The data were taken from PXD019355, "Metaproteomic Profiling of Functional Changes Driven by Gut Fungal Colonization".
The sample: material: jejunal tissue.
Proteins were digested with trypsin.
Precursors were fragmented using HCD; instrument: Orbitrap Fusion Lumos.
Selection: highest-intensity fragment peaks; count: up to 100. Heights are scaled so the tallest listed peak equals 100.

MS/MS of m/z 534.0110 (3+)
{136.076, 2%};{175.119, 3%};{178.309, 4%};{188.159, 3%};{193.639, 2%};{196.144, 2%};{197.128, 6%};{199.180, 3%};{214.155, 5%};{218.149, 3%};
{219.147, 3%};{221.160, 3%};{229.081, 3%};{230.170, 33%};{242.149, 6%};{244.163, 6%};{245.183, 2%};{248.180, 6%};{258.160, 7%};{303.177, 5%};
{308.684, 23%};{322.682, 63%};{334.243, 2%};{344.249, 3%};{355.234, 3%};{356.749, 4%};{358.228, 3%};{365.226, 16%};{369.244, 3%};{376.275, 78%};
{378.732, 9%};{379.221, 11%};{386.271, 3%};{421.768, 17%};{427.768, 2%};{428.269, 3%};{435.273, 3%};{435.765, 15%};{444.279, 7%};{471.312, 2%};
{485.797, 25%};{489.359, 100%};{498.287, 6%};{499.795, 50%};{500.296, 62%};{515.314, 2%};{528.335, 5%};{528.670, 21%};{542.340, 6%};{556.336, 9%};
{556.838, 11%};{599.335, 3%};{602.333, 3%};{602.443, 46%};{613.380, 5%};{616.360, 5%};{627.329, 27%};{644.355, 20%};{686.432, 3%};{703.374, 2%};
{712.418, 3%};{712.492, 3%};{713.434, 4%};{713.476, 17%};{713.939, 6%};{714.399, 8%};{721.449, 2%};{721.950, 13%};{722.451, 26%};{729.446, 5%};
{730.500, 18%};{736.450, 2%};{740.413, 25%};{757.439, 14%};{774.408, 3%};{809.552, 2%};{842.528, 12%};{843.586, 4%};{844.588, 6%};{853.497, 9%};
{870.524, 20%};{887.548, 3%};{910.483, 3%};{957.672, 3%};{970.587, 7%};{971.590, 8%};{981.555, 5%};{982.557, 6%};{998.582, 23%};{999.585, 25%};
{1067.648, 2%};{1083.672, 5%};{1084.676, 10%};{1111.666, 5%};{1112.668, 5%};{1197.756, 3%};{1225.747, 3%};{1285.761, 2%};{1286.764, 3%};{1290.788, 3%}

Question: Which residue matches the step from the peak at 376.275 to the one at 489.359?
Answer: The gap comes to 113.084. The residue that fits is leucine or isoleucine (L/I), residue mass 113.084.

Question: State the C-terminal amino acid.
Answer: It is lysine (K).

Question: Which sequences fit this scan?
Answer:
#1 (tmt)-REEILQILK(tmt) | 99%

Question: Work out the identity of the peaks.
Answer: 193.639 is b(1)(2+), 214.155 is int LQ-CO, 230.170 is tag ion, 242.149 is int LQ, 245.183 is y(2)(2+), 258.160 is b(2)(2+), 322.682 is b(3)(2+), 355.234 is int ILQ, 376.275 is y(1), 379.221 is b(4)(2+), 386.271 is b(1), 435.765 is b(5)(2+), 489.359 is y(2), 498.287 is b(2)-NH3, 499.795 is b(6)(2+), 500.296 is b(6)(2+)+i, 515.314 is b(2), 528.335 is precursor-NH3(3+), 556.336 is b(7)(2+), 556.838 is b(7)(2+)+i, 602.443 is y(3), 616.360 is a(3), 627.329 is b(3)-NH3, 644.355 is b(3), 712.492 is y(4)-H2O, 713.476 is y(4)-NH3, 729.446 is a(4), 730.500 is y(4), 740.413 is b(4)-NH3, 757.439 is b(4), 842.528 is a(5), 843.586 is y(5), 853.497 is b(5)-NH3, 870.524 is b(5), 970.587 is a(6), 971.590 is a(6)+i, 981.555 is b(6)-NH3, 982.557 is b(6)-NH3+i, 998.582 is b(6), 999.585 is b(6)+i, 1083.672 is a(7), 1111.666 is b(7), 1112.668 is b(7)+i

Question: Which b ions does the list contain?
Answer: b1, b2, b3, b4, b5, b6 and b7.